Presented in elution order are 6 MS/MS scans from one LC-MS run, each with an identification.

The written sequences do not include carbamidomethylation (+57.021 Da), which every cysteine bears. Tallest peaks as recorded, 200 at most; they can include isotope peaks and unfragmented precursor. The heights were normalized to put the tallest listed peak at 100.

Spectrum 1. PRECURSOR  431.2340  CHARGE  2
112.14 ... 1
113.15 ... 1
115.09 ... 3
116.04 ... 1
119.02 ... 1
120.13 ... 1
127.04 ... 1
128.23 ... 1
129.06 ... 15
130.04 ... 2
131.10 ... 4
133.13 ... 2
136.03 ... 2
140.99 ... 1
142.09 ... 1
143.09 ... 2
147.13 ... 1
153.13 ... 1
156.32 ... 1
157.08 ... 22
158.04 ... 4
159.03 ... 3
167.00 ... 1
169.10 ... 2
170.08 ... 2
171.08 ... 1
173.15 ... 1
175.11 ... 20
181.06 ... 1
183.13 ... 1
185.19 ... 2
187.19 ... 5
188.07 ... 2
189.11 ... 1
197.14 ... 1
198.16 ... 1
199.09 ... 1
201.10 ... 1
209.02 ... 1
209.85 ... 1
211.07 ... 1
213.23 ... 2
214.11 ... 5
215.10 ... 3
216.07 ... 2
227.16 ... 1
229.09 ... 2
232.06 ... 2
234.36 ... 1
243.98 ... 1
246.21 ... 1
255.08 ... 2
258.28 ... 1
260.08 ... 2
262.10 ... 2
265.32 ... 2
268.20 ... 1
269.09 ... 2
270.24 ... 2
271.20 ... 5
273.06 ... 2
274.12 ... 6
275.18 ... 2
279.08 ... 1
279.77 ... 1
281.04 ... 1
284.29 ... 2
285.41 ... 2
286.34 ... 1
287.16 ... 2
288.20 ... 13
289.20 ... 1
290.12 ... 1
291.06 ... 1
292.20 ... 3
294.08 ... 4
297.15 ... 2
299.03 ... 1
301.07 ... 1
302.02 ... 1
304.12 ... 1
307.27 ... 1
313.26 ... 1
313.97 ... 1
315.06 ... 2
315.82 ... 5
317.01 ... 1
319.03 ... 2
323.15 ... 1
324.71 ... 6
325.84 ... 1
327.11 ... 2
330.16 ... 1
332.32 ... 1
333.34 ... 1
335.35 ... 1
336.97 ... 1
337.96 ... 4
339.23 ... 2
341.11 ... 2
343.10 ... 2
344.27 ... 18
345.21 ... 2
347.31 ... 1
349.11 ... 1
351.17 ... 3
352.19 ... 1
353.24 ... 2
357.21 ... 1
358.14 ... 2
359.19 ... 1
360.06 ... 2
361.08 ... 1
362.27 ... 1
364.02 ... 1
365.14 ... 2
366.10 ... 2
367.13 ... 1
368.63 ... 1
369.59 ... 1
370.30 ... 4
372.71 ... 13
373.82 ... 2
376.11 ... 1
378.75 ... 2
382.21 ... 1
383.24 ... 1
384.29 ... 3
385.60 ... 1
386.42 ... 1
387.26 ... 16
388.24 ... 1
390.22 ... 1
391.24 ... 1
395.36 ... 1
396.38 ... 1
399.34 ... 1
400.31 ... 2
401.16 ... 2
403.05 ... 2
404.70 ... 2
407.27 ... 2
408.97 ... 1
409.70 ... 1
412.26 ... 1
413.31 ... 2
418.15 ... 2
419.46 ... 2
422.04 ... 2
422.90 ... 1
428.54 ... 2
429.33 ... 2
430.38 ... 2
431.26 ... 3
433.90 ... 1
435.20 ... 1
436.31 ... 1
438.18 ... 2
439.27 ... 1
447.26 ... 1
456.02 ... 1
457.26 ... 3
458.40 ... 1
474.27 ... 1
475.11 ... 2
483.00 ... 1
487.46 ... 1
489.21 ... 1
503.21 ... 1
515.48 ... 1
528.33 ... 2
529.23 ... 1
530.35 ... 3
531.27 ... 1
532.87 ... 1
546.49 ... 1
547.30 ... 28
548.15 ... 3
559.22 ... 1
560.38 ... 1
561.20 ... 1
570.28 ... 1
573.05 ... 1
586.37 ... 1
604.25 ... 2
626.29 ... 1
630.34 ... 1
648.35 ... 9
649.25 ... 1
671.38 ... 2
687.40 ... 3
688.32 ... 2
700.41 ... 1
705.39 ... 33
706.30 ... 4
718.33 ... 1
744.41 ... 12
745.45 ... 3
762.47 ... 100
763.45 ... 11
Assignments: 175.11 [y_1], 288.20 [y_2], 387.26 [y_3], 547.30 [y_4], 648.35 [y_5], 705.39 [y_6], 762.47 [y_7], 157.08 [b_2], 214.11 [b_3], 475.11 [b_5], 270.24 [y_2-H2O], 271.20 [y_2-NH3], 344.27 [y_6-H2O++], 744.41 [y_7-H2O], 372.71 [y_7-H2O++], 457.26 [b_5-H2O], 129.06 [a_2], 388.24 [y_3 isotope], 548.15 [y_4 isotope], 649.25 [y_5 isotope], 706.30 [y_6 isotope], 763.45 [y_7 isotope]
Proposed sequence: VGGTCVIR [0.99]
Chemical formula: C35H64N12O11S
Mass error: -0.4 ppm
Share of listed intensity explained: 53%
Cleavages seen: 7 of 7
Measured neutral mass: 860.453 Da
Order not shown by the fragments: none

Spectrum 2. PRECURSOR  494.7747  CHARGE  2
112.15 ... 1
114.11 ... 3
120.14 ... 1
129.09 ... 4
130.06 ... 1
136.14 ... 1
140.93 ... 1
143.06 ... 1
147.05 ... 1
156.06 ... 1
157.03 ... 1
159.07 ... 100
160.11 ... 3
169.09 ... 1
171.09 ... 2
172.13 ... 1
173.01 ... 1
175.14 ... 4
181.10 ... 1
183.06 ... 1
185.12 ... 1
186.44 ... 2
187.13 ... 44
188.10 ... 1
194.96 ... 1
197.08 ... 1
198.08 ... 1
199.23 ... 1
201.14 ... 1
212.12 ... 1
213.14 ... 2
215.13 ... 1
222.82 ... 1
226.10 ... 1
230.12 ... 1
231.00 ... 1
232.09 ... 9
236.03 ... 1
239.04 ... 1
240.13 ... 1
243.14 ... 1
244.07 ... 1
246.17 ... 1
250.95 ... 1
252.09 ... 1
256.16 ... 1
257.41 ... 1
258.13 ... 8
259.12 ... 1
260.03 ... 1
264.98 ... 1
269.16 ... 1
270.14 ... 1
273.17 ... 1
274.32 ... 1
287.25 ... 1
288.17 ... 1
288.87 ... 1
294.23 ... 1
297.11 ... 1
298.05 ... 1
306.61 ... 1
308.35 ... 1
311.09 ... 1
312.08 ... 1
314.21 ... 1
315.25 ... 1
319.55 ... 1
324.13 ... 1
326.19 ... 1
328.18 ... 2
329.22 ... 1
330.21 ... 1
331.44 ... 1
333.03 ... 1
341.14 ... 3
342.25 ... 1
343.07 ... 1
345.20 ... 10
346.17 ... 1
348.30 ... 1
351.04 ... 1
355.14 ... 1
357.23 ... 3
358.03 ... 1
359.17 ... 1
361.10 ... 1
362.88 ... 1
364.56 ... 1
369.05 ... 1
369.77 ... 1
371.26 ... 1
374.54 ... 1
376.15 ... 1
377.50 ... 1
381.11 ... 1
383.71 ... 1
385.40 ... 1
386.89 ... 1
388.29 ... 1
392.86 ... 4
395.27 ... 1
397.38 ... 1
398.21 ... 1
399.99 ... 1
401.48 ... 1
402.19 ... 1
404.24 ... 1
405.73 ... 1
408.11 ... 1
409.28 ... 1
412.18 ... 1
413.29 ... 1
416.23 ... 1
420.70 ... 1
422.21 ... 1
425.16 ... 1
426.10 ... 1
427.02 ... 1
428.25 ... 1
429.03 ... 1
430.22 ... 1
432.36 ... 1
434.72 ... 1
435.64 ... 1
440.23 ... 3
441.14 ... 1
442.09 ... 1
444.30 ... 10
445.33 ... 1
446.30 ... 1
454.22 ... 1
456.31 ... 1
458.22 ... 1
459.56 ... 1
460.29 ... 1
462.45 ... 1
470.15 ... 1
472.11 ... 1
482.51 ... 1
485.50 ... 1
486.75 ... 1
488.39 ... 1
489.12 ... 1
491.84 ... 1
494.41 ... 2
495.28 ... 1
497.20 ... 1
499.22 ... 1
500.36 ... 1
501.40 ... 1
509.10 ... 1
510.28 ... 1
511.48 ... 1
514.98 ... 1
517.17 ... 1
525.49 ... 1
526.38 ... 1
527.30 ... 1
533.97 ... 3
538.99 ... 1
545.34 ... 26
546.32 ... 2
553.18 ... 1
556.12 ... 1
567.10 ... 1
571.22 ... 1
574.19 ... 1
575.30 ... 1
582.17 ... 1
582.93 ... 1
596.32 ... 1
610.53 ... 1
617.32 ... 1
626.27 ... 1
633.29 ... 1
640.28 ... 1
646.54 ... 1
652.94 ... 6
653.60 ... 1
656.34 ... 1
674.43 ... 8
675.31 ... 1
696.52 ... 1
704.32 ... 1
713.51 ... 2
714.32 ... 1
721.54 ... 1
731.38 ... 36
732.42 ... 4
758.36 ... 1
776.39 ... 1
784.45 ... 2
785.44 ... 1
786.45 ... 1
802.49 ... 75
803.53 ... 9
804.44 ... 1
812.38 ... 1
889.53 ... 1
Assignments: 175.14 [y_1], 232.09 [y_2], 345.20 [y_3], 444.30 [y_4], 545.34 [y_5], 674.43 [y_6], 731.38 [y_7], 802.49 [y_8], 187.13 [b_2], 258.13 [b_3], 328.18 [y_3-NH3], 357.23 [y_7-H2O++], 784.45 [y_8-H2O], 392.86 [y_8-H2O++], 159.07 [a_2], 445.33 [y_4 isotope], 546.32 [y_5 isotope], 675.31 [y_6 isotope], 732.42 [y_7 isotope], 785.44 [y_8-H2O isotope], 803.53 [y_8 isotope]
Proposed sequence: SVAGETVIGR [0.99]
Chemical formula: C41H73N13O15
Mass error: -0.1 ppm
Share of listed intensity explained: 72%
Cleavages seen: 8 of 9
Measured neutral mass: 987.535 Da
Order not shown by the fragments: S1-V2

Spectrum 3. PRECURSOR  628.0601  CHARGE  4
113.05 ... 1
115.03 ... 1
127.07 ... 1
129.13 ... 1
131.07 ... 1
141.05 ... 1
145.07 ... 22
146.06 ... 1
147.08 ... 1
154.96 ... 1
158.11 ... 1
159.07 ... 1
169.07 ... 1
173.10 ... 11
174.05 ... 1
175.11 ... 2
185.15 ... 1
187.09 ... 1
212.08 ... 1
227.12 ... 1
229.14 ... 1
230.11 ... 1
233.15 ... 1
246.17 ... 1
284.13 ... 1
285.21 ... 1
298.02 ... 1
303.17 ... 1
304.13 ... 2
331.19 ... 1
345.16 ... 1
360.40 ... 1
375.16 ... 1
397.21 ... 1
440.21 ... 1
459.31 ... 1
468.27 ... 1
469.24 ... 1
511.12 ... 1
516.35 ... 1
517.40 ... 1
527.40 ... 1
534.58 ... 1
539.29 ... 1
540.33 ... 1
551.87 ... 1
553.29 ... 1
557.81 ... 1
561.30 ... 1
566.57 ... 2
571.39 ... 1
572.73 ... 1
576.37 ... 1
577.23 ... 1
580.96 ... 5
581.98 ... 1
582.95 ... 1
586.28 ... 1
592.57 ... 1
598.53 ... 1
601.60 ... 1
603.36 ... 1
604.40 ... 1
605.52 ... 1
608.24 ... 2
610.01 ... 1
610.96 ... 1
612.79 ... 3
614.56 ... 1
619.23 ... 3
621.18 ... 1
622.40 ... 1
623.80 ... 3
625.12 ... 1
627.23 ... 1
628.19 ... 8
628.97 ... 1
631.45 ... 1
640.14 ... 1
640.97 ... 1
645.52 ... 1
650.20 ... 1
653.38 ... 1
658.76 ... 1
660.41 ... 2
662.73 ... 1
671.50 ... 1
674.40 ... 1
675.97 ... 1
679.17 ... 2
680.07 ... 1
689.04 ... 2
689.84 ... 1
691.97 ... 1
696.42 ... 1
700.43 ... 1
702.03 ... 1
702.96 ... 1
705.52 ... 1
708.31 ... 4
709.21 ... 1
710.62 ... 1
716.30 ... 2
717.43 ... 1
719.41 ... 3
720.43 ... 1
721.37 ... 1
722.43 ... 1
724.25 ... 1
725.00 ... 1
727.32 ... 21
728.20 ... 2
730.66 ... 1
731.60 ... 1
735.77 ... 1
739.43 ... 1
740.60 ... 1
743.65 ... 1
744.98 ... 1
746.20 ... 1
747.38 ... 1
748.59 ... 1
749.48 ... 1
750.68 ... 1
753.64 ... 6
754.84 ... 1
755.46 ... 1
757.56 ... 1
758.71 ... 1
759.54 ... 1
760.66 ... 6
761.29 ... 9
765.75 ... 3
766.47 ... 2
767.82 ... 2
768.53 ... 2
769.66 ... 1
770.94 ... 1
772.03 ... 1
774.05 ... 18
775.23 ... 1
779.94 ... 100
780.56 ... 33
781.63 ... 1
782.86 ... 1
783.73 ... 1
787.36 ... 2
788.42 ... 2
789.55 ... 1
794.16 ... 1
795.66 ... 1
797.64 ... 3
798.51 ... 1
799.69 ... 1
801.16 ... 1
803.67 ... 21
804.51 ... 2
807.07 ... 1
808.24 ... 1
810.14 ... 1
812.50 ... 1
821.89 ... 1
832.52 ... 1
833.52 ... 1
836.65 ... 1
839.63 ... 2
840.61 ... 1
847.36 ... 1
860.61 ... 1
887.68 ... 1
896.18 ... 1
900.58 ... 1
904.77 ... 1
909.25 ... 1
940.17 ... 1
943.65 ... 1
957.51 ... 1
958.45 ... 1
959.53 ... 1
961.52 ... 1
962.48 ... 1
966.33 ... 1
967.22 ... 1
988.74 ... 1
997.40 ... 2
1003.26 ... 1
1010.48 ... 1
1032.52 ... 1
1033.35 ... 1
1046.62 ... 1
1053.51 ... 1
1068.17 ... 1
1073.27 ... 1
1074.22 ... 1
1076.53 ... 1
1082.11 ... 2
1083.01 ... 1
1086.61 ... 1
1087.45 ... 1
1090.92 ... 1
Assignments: 175.11 [y_1], 719.41 [y_6], 727.32 [y_19+++], 779.94 [y_21+++], 803.67 [y_22+++], 173.10 [b_2], 145.07 [a_2], 774.05 [y_21-H2O+++ or y_21-NH3+++], 623.80 [precursor-H2O++++], 720.43 [y_6 isotope]
Proposed sequence: TAGTGSSNRFPNSRDELPYNVAR [0.99]
Chemical formula: C105H165N35O37
Mass error: +0.3 ppm
Share of listed intensity explained: 49%
Cleavages seen: 5 of 22
Measured neutral mass: 2508.211 Da
Order not shown by the fragments: G3-T4, G5-L17, P18-A22

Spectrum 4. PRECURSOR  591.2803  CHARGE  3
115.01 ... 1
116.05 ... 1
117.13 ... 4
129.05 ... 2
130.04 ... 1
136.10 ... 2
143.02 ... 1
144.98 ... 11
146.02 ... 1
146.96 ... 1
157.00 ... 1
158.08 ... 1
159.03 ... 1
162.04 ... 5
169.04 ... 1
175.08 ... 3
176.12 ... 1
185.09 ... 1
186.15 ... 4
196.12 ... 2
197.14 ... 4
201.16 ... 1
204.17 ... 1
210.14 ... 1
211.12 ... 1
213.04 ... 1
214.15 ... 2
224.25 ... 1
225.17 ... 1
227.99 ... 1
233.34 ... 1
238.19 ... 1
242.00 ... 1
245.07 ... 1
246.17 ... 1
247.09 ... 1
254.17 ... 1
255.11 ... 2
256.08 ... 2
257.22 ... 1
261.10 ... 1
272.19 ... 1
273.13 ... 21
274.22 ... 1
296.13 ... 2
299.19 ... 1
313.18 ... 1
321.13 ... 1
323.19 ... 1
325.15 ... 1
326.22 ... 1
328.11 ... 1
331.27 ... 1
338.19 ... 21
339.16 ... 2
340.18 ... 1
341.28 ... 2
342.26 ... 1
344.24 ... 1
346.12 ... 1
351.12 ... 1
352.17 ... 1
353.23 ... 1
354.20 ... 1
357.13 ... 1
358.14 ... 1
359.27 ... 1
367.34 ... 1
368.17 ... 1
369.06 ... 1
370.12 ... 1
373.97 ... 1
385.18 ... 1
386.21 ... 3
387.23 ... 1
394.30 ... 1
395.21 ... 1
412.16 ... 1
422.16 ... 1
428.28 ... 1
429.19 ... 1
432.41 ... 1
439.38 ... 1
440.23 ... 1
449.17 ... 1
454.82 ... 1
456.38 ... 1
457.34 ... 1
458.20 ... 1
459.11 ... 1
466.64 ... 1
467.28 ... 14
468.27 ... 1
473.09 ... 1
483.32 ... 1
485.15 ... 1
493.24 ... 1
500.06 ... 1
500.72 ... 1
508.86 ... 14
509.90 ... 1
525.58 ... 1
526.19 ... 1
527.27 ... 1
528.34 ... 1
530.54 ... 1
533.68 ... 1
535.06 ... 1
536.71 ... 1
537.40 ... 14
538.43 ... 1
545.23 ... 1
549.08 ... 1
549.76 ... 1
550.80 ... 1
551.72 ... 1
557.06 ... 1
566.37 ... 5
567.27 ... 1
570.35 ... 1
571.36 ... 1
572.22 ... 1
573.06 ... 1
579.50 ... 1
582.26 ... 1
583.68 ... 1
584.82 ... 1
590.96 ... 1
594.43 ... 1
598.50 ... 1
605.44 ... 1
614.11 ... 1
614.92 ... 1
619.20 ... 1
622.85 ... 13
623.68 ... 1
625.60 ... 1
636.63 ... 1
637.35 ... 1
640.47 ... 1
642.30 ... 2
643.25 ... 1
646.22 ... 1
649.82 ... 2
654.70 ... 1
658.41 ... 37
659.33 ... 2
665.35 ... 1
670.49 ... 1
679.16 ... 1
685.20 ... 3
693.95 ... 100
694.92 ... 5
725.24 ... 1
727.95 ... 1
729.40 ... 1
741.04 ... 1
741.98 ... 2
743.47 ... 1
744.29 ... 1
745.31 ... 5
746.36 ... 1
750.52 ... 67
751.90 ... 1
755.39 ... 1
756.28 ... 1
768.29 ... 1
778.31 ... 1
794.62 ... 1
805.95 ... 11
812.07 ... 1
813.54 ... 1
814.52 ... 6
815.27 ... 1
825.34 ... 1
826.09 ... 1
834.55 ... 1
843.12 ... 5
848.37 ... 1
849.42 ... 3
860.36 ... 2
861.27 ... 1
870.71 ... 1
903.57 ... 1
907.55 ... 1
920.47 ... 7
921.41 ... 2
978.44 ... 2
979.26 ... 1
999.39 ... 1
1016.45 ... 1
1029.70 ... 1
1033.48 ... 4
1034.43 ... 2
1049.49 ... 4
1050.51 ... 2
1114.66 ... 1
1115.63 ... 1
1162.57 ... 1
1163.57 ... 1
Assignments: 175.08 [y_1], 338.19 [y_2], 467.28 [y_3], 745.31 [y_5], 508.86 [y_7++], 566.37 [y_8++], 622.85 [y_9++], 658.41 [y_10++], 693.95 [y_11++], 750.52 [y_12++], 814.52 [y_13++], 843.12 [y_14++], 144.98 [b_2], 273.13 [b_3], 386.21 [b_4], 537.40 [y_13-H2O+++], 256.08 [b_3-NH3], 117.13 [a_2], 136.10 [immonium Y], 387.23 [b_4 isotope], 468.27 [y_3 isotope], 746.36 [y_5 isotope]
Proposed sequence: SGQIAALDRDYDEYR [0.99]
Chemical formula: C75H114N22O28
Mass error: +1.0 ppm
Share of listed intensity explained: 67%
Cleavages seen: 12 of 14
Measured neutral mass: 1770.819 Da
Order not shown by the fragments: R9-D10, Y11-D12

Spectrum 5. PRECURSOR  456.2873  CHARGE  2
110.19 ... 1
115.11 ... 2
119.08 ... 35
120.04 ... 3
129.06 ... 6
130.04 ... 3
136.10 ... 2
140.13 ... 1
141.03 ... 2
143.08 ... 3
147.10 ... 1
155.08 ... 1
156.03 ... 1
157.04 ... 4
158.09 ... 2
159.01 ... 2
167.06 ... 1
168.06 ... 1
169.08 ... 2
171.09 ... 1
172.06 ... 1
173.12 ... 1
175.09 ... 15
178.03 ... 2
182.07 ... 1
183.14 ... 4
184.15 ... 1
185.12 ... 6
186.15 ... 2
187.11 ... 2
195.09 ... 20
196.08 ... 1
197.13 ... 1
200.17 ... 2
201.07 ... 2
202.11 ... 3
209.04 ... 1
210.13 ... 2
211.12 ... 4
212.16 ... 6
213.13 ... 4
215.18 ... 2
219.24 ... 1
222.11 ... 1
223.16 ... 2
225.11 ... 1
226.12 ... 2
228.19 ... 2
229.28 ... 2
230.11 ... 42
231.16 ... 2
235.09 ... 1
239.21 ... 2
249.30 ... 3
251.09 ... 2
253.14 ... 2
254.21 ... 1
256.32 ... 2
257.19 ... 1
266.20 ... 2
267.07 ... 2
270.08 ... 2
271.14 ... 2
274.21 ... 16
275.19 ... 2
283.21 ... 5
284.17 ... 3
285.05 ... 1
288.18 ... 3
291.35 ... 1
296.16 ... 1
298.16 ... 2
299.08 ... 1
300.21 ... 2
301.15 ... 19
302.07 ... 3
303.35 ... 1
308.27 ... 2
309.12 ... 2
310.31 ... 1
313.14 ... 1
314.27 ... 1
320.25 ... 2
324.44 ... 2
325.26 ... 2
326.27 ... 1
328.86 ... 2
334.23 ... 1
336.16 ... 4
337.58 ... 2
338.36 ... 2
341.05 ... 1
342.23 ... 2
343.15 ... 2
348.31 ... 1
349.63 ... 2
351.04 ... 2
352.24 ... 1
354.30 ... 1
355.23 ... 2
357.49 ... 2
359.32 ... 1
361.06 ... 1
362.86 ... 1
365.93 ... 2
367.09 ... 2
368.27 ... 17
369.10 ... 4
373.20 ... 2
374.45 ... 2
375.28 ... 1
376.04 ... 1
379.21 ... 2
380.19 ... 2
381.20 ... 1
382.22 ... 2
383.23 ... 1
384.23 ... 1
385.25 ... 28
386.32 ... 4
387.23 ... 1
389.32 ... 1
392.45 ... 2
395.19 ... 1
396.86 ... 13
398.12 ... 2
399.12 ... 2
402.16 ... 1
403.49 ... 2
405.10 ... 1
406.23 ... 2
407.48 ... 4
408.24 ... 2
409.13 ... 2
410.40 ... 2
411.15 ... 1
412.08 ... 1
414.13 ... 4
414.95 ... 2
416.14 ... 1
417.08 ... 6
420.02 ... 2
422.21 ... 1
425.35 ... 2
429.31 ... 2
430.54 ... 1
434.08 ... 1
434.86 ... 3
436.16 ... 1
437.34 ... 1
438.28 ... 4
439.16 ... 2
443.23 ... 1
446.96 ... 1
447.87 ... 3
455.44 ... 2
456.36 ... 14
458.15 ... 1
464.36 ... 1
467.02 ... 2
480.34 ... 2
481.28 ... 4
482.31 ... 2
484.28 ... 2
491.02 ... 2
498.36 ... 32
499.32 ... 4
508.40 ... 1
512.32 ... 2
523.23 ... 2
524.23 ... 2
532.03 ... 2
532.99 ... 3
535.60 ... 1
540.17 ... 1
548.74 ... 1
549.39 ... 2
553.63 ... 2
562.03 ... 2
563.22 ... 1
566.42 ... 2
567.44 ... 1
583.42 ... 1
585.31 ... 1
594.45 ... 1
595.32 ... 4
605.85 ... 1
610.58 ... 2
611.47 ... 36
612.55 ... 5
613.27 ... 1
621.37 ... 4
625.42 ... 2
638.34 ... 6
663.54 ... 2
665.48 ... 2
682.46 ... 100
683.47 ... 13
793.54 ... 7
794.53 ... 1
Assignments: 175.09 [y_1], 288.18 [y_2], 385.25 [y_3], 498.36 [y_4], 611.47 [y_5], 682.46 [y_6], 230.11 [b_2], 301.15 [b_3], 271.14 [y_2-NH3], 368.27 [y_3-NH3], 481.28 [y_4-NH3], 793.54 [y_7-NH3], 212.16 [b_2-H2O], 283.21 [b_3-H2O], 202.11 [a_2], 369.10 [y_3-NH3 isotope], 386.32 [y_3 isotope], 612.55 [y_5 isotope], 683.47 [y_6 isotope], 794.53 [y_7-NH3 isotope]
Proposed sequence: TQAILPIR [0.99]
Chemical formula: C41H74N12O11
Mass error: +0.1 ppm
Share of listed intensity explained: 44%
Cleavages seen: 6 of 7
Measured neutral mass: 910.560 Da
Order not shown by the fragments: T1-Q2

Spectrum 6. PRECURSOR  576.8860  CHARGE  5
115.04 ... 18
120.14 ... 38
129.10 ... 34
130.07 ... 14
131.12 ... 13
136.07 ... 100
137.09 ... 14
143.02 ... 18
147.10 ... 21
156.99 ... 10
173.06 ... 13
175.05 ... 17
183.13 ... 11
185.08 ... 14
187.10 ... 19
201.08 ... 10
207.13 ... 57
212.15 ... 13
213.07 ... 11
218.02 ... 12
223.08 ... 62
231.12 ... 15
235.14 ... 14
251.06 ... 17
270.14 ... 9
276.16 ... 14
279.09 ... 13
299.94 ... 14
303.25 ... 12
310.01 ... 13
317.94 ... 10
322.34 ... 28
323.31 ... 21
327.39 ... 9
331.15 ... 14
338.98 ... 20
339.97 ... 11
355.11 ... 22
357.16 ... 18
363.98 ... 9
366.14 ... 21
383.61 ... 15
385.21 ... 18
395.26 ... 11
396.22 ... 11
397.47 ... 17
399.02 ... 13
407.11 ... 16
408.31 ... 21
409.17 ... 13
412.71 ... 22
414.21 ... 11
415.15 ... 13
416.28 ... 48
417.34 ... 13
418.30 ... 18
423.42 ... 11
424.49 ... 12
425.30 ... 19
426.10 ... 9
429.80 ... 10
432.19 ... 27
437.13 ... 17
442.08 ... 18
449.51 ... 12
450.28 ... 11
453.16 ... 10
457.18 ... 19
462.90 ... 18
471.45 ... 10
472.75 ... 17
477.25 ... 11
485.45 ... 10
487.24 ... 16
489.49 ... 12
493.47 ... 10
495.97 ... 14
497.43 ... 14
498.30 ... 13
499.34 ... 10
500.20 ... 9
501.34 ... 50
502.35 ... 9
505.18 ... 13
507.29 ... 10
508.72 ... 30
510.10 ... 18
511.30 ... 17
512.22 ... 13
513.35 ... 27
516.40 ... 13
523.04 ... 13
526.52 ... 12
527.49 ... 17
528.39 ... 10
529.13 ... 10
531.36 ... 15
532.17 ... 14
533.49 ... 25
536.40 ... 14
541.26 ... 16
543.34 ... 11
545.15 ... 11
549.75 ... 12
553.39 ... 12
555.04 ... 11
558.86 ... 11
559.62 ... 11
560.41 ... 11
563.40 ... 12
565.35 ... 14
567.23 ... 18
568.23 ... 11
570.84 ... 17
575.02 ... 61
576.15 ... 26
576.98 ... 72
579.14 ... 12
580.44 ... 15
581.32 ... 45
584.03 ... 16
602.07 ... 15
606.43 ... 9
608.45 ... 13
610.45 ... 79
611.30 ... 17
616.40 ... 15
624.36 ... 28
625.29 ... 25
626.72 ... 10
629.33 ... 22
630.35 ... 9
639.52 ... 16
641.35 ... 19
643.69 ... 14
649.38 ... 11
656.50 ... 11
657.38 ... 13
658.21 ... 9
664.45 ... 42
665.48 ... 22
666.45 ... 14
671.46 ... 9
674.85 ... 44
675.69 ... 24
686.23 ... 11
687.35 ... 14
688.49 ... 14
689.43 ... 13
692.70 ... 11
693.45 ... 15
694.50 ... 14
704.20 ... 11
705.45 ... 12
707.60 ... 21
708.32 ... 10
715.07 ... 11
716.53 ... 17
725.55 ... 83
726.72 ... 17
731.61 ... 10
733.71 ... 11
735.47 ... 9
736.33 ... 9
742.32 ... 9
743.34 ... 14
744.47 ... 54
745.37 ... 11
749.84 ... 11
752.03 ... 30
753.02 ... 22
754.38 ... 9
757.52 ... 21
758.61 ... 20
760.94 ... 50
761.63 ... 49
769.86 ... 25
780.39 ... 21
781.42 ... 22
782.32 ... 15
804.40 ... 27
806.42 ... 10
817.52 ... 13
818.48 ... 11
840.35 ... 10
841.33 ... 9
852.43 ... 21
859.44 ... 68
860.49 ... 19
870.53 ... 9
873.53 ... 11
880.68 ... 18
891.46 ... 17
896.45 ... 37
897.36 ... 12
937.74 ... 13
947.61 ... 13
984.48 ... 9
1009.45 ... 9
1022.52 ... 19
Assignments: 175.05 [y_1], 416.28 [y_3], 531.36 [y_4], 687.35 [y_5], 501.34 [y_8++], 610.45 [y_10++], 674.85 [y_11++], 725.55 [y_12++], 760.94 [y_13++], 664.45 [y_18+++], 235.14 [b_2], 366.14 [b_3], 891.46 [b_8], 207.13 [a_2], 120.14 [immonium F], 136.07 [immonium Y], 417.34 [y_3 isotope]
Proposed sequence: AYMTSHSIPDGSIATEAFGEQRDKLR [0.99]
Chemical formula: C123H194N36O42S
Mass error: +2.2 ppm
Share of listed intensity explained: 19%
Cleavages seen: 12 of 25
Measured neutral mass: 2879.394 Da
Order not shown by the fragments: A1-Y2, T4-I8, P9-I13, A17-F18, G19-Q21, K24-L25

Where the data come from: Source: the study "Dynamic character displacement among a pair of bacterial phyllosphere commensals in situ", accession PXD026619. The study's record names Rhizobium sp. Leaf68 and Sphingomonas sp. Leaf257. Two leaf commensal bacteria, Sphingomonas Leaf257 and Rhizobium Leaf68, were recovered from Arabidopsis phyllosphere after mono- or co-colonization and their proteomes compared. Growth on agar served as a reference to in planta conditions. The aim was to test whether co-occurrence shifts proteome allocation. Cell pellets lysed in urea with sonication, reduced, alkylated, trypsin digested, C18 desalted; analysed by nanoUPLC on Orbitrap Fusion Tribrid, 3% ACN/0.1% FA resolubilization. Digest: trypsin. The measurements used Orbitrap Fusion as the mass spectrometer and HCD for fragmentation. Fragment tolerance: 0.5 m/z.